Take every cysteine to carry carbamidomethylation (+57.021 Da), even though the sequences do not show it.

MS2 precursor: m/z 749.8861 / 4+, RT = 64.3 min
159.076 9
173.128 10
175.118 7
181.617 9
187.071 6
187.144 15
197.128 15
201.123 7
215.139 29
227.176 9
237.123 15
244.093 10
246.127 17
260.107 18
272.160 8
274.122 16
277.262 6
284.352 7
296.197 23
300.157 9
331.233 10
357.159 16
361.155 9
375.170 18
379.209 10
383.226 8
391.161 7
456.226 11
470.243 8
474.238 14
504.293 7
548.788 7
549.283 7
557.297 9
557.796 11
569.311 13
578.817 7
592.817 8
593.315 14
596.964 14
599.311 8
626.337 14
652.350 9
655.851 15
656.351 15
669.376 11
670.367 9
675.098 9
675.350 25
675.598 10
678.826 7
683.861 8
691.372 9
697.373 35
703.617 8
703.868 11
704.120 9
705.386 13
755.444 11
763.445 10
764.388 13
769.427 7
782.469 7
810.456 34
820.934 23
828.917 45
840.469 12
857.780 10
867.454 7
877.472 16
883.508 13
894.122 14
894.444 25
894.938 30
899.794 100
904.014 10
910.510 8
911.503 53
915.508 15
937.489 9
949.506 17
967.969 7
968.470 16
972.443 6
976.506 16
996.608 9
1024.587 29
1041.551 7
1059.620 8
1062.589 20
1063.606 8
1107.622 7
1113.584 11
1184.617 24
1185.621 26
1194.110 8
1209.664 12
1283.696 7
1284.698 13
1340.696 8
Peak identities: y(1) at 175.118; y(3) at 379.209; y(10)++ at 599.311; y(11)++ at 655.851; y(12)++ at 705.386; y(14)++ at 828.917; y(15)++ at 894.444; y(16)++ at 967.969; y(20)++ at 1194.110; y(22)+++ at 867.454; y(23)+++ at 899.794; y(23)++++ at 675.098; y(24)+++ at 937.489; b(2) at 187.071; b(3) at 300.157; b(9) at 949.506; b(10) at 1062.589; b(11) at 1209.664; b(12) at 1340.696; a(2) at 159.076; a(3) at 272.160; int(GEG) at 244.093; int(GEGF) at 391.161; y(11)++ 13C at 656.351; y(23)++++ 13C at 675.350; y(23)++++ 13C2 at 675.598; y(15)++ 13C at 894.938; y(16)++ 13C at 968.470
Best match: ADLPGRPLELFMCSVLKRQGYGEGFR
Confidence in the match: 0.99
PTMs: only the fixed ones
Elemental formula: C133H210N38O37S2
Theoretical neutral mass: 2995.5161 Da
Cleavages seen: 13 of 25
Neutral mass: 2995.515 Da
Residues whose order the peaks leave open: A1-D2, G5-R6, P7-E9, C13-S14, K17-E23, G24-F25

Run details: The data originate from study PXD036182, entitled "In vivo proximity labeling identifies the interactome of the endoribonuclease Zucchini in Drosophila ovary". Material from Drosophila melanogaster was analysed. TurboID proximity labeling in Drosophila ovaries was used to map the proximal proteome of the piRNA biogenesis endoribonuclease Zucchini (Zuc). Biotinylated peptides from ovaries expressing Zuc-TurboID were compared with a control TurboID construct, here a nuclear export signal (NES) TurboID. Conditions of this sample: material: ovary; extract: streptavidin-enriched biotinylated peptides. The proteins had been digested by trypsin. Spectra were recorded on Orbitrap Eclipse using HCD fragmentation.